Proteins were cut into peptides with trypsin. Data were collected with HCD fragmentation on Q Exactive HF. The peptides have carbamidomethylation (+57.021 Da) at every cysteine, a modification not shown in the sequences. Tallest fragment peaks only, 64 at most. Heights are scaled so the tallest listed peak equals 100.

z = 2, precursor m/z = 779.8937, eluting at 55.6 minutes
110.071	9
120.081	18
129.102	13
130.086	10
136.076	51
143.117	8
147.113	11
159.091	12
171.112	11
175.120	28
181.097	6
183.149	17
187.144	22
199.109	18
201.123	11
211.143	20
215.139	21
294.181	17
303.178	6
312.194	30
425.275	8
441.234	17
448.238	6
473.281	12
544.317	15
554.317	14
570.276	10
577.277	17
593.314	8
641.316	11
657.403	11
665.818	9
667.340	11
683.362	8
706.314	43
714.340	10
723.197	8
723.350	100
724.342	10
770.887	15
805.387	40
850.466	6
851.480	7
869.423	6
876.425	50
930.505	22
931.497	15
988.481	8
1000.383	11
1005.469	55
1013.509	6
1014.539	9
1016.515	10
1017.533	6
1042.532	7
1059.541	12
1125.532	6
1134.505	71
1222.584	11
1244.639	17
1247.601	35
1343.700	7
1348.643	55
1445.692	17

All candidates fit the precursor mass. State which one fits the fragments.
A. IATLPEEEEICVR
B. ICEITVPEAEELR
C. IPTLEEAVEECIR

The peptide is IPTLEEAVEECIR (C). b and y ions matched in the spectrum: 4 for A, 4 for B and 17 for C.

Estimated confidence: 0.99
Peak identities: 175.120: y1 | 448.238: y3 | 577.277: y4 | 706.314: y5 | 805.387: y6 | 876.425: y7 | 1005.469: y8 | 1134.505: y9 | 1247.601: y10 | 1348.643: y11 | 1445.692: y12 | 723.350: y12²⁺ | 211.143: b2 | 312.194: b3 | 425.275: b4 | 554.317: b5 | 683.362: b6 | 665.818: y11-H2O²⁺ | 714.340: y12-H2O²⁺ | 294.181: b3-H2O | 183.149: a2 | 770.887: precursor-H2O²⁺ | 143.117: AV-CO internal | 171.112: AV internal | 181.097: PT-H2O internal | 187.144: TL-CO internal | 199.109: PT internal | 215.139: TL internal | 441.234: PTLE internal | 570.276: PTLEE internal | 641.316: PTLEEA internal
Looks chimeric with: M[Oxidation]DM[Oxidation]FQTVDLYEGTDLAAVQR, charge 3, m/z 779.03; its peaks: 303.178: y2 | 473.281: y4 | 544.317: y5 | 657.403: y6 | 930.505: y9 | 1000.383: b8 | 1059.541: y10